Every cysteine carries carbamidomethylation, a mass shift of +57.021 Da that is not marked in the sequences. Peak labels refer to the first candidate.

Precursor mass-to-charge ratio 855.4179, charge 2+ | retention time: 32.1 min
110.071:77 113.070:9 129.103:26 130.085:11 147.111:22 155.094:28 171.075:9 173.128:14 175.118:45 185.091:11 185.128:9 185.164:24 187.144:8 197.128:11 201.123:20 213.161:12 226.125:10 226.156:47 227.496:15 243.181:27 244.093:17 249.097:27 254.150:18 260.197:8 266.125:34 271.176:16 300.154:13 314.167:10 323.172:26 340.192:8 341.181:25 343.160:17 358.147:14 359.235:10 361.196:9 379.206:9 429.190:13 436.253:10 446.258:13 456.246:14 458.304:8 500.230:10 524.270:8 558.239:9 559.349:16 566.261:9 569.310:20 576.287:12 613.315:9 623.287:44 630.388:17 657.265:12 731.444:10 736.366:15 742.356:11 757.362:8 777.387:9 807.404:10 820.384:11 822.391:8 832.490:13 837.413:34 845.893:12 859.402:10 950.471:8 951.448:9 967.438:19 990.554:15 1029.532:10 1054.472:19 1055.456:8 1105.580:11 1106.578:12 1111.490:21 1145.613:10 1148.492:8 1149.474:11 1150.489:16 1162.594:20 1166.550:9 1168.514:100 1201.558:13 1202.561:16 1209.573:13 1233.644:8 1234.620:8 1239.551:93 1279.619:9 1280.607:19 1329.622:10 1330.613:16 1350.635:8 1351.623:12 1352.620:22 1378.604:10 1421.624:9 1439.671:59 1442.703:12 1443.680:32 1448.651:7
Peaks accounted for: y1 175.118, y6 566.261, y7 623.287, y8 736.366, y9 807.404, y10 967.438, y11 1054.472, y12 1111.490, y13 1168.514, y14 1239.551, y15 1352.620, y16 1439.671, b2 271.176, y13-H2O 1150.489, b2-NH3 254.150, b3-H2O 340.192, b3-NH3 341.181, a2 243.181
Leading candidate: R(+0.98)ISIAGGSCAIGGGYGGR (85%); or IR(+0.98)SIAGGSCAIGGGYGGR (5%)
The order of two neighbouring residues is in doubt.
Mods: citrullination on R1
Molecular formula: C70H116N24O24S
Calculated monoisotopic mass: 1708.8315 Da
Share of listed intensity explained: 32%
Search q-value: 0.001

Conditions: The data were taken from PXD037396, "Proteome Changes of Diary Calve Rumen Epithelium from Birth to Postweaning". The biological material was derived from Bos taurus. Recorded for this sample: strain: Holstein; material: rumen epithelium. Enzyme used for proteolysis: trypsin. Mass spectrometer Q Exactive HF, fragmentation HCD.